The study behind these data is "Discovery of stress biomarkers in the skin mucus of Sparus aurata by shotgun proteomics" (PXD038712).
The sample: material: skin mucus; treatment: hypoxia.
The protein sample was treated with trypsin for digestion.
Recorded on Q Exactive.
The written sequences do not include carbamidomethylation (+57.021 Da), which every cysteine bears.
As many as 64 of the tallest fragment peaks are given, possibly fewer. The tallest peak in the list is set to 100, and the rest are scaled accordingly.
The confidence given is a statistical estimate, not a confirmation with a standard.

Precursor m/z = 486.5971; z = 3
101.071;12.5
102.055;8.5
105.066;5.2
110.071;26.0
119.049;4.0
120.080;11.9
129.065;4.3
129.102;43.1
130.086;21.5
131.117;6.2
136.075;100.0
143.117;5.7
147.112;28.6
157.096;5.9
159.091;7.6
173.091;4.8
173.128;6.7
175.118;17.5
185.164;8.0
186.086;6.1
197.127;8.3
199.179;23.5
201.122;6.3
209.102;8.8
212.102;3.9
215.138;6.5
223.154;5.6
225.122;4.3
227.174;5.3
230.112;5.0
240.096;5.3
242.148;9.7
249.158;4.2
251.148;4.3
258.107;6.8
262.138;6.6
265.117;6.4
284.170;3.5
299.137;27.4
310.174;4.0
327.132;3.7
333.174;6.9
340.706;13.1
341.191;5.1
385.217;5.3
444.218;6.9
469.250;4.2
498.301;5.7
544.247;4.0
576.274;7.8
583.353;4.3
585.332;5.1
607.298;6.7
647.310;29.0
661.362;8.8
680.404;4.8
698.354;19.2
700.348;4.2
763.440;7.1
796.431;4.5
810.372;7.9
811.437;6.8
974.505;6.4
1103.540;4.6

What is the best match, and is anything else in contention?
ILQEYITQQGHK
How sure: firm, 99%

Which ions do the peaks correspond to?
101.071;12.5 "Imm-Q"
102.055;8.5 "Imm-E"
105.066;5.2 "unknown"
110.071;26.0 "Imm-H"
119.049;4.0 "unknown"
120.080;11.9 "unknown"
129.065;4.3 "unknown"
129.102;43.1 "y1-H2O"
130.086;21.5 "y1-NH3"
131.117;6.2 "unknown"
136.075;100.0 "Imm-Y"
143.117;5.7 "unknown"
147.112;28.6 "y1"
157.096;5.9 "unknown"
159.091;7.6 "unknown"
173.091;4.8 "unknown"
173.128;6.7 "unknown"
175.118;17.5 "unknown"
185.164;8.0 "unknown"
186.086;6.1 "unknown"
197.127;8.3 "unknown"
199.179;23.5 "a2"
201.122;6.3 "unknown"
209.102;8.8 "unknown"
212.102;3.9 "unknown"
215.138;6.5 "unknown"
223.154;5.6 "unknown"
225.122;4.3 "unknown"
227.174;5.3 "b2"
230.112;5.0 "unknown"
240.096;5.3 "unknown"
242.148;9.7 "unknown"
249.158;4.2 "unknown"
251.148;4.3 "unknown"
258.107;6.8 "unknown"
262.138;6.6 "unknown"
265.117;6.4 "unknown"
284.170;3.5 "y2"
299.137;27.4 "unknown"
310.174;4.0 "unknown"
327.132;3.7 "unknown"
333.174;6.9 "unknown"
340.706;13.1 "unknown"
341.191;5.1 "y3"
385.217;5.3 "unknown"
444.218;6.9 "unknown"
469.250;4.2 "y4"
498.301;5.7 "unknown"
544.247;4.0 "unknown"
576.274;7.8 "unknown"
583.353;4.3 "unknown"
585.332;5.1 "unknown"
607.298;6.7 "y10-H2O(2+)"
647.310;29.0 "unknown"
661.362;8.8 "unknown"
680.404;4.8 "unknown"
698.354;19.2 "y6"
700.348;4.2 "unknown"
763.440;7.1 "unknown"
796.431;4.5 "unknown"
810.372;7.9 "unknown"
811.437;6.8 "y7"
974.505;6.4 "y8"
1103.540;4.6 "y9"

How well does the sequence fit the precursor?
Calc. m/z 486.5964, error +1.4 ppm.

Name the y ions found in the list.
y1, y2, y3, y4, y6, y7, y8 and y9.

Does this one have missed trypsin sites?
Zero.

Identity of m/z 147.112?
At m/z 147.112 the ion is y1, which denotes the last residue (K), charge 1+.